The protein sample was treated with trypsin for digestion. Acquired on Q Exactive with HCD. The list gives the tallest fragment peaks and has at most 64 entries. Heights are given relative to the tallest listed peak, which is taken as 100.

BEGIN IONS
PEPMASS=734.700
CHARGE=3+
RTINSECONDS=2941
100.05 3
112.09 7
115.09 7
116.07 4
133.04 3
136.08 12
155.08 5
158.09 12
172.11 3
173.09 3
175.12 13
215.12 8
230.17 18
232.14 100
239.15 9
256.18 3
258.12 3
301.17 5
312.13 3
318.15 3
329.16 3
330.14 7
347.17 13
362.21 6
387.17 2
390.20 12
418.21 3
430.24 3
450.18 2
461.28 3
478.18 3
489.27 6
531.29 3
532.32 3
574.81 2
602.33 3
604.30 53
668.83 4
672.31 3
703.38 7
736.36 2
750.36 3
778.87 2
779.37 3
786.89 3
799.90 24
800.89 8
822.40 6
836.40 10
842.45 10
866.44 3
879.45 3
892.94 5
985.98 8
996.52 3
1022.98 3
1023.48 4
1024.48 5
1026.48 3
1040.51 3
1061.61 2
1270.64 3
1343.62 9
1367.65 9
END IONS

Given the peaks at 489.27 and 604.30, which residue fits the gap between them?
Gap 115.03: aspartate (D), residue mass 115.03.

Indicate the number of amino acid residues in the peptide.
17 residues in total.

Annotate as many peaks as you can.
175.12 y1 +R
232.14 y2 +G
347.17 y3 +N(deam)
418.21 y4 +A
531.29 y5 +L
602.33 y6 +A
866.44 y8 +YT
1026.48 y9 +C(cam)
1343.62 y12 +PGY
672.31 y12^2
799.90 y14^2 +VR
390.20 b1 +(tmt)-C(cam)
489.27 b2 +V
604.30 b3 +D
703.38 b4 +V
430.24 b5^2 +R
668.83 b9^2
750.36 b10^2 +Y
800.89 b11^2 +T
836.40 b12^2 +A
892.94 b13^2 +L
985.98 b15^2 +AN(deam)
158.09 y1-NH3
215.12 y2-NH3
329.16 y3-H2O
330.14 y3-NH3
842.45 b5-NH3
996.52 b7-NH3
362.21 a1
461.28 a2
155.08 int. PG
173.09 int. TA
256.18 int. VR
318.15 int. PGY
478.18 int. PGYC(cam)
112.09 immonium R-NH3
133.04 immonium C(cam)
136.08 immonium Y
230.17 cleaved tag

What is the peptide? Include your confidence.
1. (tmt)-C(cam)VDVRPGYC(cam)YTALAN(deam)GR [almost certain]

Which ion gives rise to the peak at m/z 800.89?
m/z 800.89 is identified as b11^2, representing the first 11 residues (CVDVRPGYCYT), charge 2+.

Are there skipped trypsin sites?
No, none.

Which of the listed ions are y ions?
y1, y2, y3, y4, y5, y6, y8, y9, y12 and y14.